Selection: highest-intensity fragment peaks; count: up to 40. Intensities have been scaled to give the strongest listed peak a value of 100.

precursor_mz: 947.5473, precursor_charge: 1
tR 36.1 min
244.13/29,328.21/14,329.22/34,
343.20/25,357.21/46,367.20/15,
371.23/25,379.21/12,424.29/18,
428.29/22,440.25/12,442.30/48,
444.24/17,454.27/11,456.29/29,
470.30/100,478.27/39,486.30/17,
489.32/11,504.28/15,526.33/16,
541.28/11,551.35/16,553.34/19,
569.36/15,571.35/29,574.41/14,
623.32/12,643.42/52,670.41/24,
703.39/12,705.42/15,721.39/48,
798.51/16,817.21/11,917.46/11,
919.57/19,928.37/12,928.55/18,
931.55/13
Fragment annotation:
m/z 379.21: y_3+ +TKM
m/z 478.27: y_4+ +V
m/z 721.39: y_7+ +SGV
m/z 371.23: b_4+
m/z 470.30: b_5+ +V
m/z 569.36: b_6+ +V
m/z 670.41: b_7+ +T
m/z 798.51: b_8+ +K
m/z 703.39: y_7-H2O+
m/z 551.35: b_6-H2O+
m/z 442.30: a_5+
m/z 244.13: int SGV
m/z 329.22: int VTK
m/z 343.20: int SGVV
m/z 357.21: int LSGV
m/z 428.29: int VVTK
Interpretation: ILSGVVTKM (prob. 90%)
Modifications: none; Formula: C42H78N10O12S; Mass error: -12.8 ppm; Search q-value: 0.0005; Protein: Small ribosomal subunit protein uS17 (RPS11, P62280); Protein's organism: Homo sapiens; Order not shown by the fragments: S3-G4

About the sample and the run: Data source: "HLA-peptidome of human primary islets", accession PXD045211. In terms of species, the sample is from Homo sapiens. Keep in mind that nobody digested this sample with a protease before measuring it. The data come from timsTOF SCP.